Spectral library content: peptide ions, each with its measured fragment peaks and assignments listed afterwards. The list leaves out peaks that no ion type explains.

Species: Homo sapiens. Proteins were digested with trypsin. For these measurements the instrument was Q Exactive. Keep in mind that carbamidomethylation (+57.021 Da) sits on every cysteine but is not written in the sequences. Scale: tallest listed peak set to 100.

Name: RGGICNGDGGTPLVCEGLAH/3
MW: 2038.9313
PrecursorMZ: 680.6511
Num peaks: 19
156.08 100 y(1)
183.15 71 internal PL-CO
211.14 50 internal PL
227.11 32 y(2)
347.10 11 internal CEG
356.24 20 a(4)
384.24 35 b(4)
544.27 30 b(5)
658.31 19 b(6)
686.29 46 y(6)
785.36 64 y(7)
830.35 51 b(8)
887.38 20 b(9)
898.44 22 y(8)
944.39 47 b(10)
995.50 64 y(9)
1017.45 54 a(11)
1027.44 18 b(11)-H2O
1045.44 47 b(11)
Confidence in the match: very strong